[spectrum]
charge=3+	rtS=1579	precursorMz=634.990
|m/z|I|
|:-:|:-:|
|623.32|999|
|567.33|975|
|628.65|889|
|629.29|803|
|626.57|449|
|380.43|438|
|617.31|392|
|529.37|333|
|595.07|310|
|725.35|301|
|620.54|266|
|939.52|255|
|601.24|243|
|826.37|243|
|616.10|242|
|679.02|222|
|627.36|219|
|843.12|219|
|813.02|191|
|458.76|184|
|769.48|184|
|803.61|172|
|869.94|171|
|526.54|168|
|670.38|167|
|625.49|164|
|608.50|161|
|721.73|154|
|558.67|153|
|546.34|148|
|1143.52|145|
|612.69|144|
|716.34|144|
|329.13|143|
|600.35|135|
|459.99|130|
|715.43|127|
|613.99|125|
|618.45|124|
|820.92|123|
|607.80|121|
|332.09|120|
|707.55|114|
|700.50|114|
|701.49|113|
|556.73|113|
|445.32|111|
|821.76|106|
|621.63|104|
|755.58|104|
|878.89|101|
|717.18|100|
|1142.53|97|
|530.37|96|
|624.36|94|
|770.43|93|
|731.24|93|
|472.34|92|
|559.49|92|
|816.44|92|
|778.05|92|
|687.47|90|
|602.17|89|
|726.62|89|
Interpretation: YPQAPIVM[Oxidation]GNTSVGPEVK (confidence 0.99)
Modified residues: oxidation on M8; Intensity explained: 29%; Bonds covered: 8 of 17; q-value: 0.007; Residues the ladder does not order: Y1-I6, M8-N10, P15-V17
Peak identities: 472.34 = y4 | 529.37 = y5 | 530.37 = y5 13C | 595.07 = b11^2 | 617.31 = y12^2 | 628.65 = y6 | 629.29 = p-H2O^3 | 670.38 = b6 | 707.55 = b14-H2O^2 | 715.43 = y7 | 716.34 = b14^2 | 769.48 = b7 | 770.43 = b7 13C | 816.44 = y8 | 878.89 = b17^2

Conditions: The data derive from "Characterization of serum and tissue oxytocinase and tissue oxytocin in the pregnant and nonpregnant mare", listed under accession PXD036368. The sample originates from Equus caballus. Proteins were cut into peptides with trypsin. These spectra were measured on Orbitrap Fusion. The fragment scans are low resolution (about ±0.5 m/z).